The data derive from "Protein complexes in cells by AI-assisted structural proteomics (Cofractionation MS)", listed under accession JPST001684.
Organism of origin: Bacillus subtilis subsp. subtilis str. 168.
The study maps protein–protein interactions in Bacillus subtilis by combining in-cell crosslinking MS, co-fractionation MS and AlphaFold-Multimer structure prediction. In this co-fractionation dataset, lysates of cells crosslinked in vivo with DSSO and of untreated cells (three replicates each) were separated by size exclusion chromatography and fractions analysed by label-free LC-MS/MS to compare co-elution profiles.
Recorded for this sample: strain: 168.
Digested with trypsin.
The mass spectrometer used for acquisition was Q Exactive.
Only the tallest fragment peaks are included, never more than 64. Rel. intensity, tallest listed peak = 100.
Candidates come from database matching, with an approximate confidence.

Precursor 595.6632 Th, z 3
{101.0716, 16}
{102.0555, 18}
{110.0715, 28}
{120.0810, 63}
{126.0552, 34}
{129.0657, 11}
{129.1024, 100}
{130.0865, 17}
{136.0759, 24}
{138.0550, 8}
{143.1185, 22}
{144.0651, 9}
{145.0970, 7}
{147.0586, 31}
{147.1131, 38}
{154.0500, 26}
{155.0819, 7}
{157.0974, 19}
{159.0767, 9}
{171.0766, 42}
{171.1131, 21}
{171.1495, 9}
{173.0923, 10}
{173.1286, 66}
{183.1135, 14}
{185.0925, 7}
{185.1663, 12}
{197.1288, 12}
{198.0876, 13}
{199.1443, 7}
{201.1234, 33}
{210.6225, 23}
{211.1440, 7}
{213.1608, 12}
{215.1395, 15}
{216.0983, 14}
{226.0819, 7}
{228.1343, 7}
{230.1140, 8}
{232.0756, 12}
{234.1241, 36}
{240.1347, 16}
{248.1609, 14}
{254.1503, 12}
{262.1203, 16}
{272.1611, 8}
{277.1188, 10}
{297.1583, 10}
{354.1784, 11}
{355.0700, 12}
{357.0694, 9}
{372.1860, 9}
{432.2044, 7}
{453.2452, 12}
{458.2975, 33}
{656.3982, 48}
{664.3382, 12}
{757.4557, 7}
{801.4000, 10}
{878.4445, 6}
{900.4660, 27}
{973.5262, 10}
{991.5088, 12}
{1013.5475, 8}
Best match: GVNTVAVTAGASTPTPITK
Match probability: 90%
Formula: C77H133N21O27 | Intensity explained: 30% | Protein: 4-hydroxy-3-methylbut-2-enyl diphosphate reductase (ispH, P54473) | Neutral mass: 1783.968 Da | Order not fixed by the main ion series: G1-V2, N3-T4, V5-T13, P14-T15, P16-I17
Matched peaks: y1 (147.1131); y2 (248.1609); y4 (458.2975); y6 (656.3982); b2 (157.0974); b4 (372.1860); y1-NH3 (130.0865); b4-H2O (354.1784); b5-H2O (453.2452); a2 (129.1024); int(GAS-H2O) (198.0876); int(GAS) (216.0983); int(TAG) (230.1140); int(TVA-H2O) (254.1503); int(TVA) (272.1611)